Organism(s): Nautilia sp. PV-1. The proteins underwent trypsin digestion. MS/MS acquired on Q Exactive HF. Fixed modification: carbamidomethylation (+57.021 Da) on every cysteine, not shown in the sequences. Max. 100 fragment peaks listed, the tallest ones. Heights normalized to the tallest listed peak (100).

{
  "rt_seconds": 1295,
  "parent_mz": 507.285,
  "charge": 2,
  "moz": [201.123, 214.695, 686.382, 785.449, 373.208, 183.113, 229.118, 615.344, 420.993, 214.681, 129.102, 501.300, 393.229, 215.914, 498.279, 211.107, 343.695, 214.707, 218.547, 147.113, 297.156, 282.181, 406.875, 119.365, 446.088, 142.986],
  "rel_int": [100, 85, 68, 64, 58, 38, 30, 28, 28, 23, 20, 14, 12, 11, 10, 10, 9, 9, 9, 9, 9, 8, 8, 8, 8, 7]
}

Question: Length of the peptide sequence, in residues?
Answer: The peptide has 9 residues.

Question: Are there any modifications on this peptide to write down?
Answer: No, there is none to report.

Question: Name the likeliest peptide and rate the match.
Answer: EVVANKPEK (0.99)

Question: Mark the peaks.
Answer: 201.123 (a2); 686.382 (y6); 785.449 (y7); 373.208 (y3); 229.118 (b2); 615.344 (y5); 129.102 (y1-H2O); 501.300 (y4); 393.229 (y7 2+); 498.279 (prec-H2O 2+); 211.107 (b2-H2O); 343.695 (y6 2+); 147.113 (y1)

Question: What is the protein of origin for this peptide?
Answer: GTP 3',8-cyclase (moaA, B9L851, Nautilia profundicola), residues 292 to 300.